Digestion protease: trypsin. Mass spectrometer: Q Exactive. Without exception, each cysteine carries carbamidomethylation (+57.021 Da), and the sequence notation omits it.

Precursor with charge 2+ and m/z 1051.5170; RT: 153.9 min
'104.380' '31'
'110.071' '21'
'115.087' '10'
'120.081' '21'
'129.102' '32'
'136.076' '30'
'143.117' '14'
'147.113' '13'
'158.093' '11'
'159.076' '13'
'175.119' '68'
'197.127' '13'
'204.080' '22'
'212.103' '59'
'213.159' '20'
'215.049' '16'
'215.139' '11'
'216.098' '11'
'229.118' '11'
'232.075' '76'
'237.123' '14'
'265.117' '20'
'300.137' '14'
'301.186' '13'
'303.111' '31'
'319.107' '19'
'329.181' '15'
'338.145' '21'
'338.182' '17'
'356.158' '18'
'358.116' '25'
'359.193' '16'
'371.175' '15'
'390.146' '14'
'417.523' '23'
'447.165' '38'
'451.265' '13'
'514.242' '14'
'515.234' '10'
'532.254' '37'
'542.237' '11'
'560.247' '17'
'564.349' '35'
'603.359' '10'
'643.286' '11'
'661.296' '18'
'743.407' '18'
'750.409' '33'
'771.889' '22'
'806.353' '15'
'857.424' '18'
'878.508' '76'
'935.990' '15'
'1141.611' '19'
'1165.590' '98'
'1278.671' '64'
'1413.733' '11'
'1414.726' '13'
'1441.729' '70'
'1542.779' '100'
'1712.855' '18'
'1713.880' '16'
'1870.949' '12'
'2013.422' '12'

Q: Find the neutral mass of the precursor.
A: Result 2101.019 Da; calc: (m/z − 1.00728) × 2.

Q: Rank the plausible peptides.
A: ACASGITYIDGDKGELLYR
Match probability: 0.99

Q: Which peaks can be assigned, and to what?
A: imm. Y at 136.08, y(1)-17 at 158.09, internal AS at 159.08, y(1) at 175.12, internal IT-18 at 197.13, a(2) at 204.08, internal IT at 215.14, internal ASG at 216.10, internal ID at 229.12, b(2) at 232.08, internal TY-28 at 237.12, internal TY at 265.12, b(3) at 303.11, internal CAS at 319.11, internal ASGI at 329.18, y(2) at 338.18, internal SGIT at 359.19, b(4) at 390.15, b(5) at 447.17, y(3) at 451.27, a(6) at 532.25, b(6)-18 at 542.24, b(6) at 560.25, y(4) at 564.35, b(7)-18 at 643.29, b(7) at 661.30, y(6) at 750.41, y(13)^2+ at 771.89, b(8)-18 at 806.35, y(7) at 878.51, y(17)^2+ at 935.99, y(10) at 1165.59, y(11) at 1278.67, y(12) at 1441.73, y(13) at 1542.78, y(17) at 1870.95

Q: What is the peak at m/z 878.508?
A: That peak, m/z 878.508, is y(7): the last 7 residues (KGELLYR), charge 1+.

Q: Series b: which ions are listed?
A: b2, b3, b4, b5, b6 and b7.